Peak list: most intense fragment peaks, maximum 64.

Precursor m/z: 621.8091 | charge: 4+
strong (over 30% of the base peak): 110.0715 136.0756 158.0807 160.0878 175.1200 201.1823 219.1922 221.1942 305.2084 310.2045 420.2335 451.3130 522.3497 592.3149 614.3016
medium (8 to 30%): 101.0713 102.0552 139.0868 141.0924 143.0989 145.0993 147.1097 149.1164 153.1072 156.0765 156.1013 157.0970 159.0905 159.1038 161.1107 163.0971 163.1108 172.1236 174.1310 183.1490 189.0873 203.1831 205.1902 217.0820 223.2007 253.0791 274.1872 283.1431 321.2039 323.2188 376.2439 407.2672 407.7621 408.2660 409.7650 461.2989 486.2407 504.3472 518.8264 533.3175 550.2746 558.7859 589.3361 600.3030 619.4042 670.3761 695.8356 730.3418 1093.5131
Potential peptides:
- (itraq8)-DIHWDQQYSESGDPAK(itraq8), probability 0.99
Modifications: an iTRAQ 8-plex tag on the N-terminus and an iTRAQ 8-plex tag on K16; Bonds covered: 10 of 15; Protein: Calcineurin-like phosphoesterase domain-containing protein (C7M84_006567, A0A3R7N1S8); Cleavage: one end was not made by the enzyme; Order not shown by the fragments: W4-D5, S9-D13
Peak labels: y1 (451.3130) | immonium H (110.0715) | y3 2+ (310.2045) | immonium Y (136.0756) | b7 2+ (614.3016) | y2 (522.3497) | tag ion (305.2084) | b1 (420.2335) | y3 (619.4042) | b6 2+ (550.2746) | b5 2+ (486.2407) | b3 (670.3761) | immonium E (102.0552) | b2 (533.3175) | immonium Q (101.0713) | b8 2+ (695.8356) | b9-H2O 2+ (730.3418) | immonium W (159.0905)

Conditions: Taxonomy: Penaeus vannamei. Recorded for this sample: material: hepatopancreas; treatment: white spot syndrome virus infection; time: 12 h post infection. Digestion protease: trypsin. Acquired on Q Exactive HF.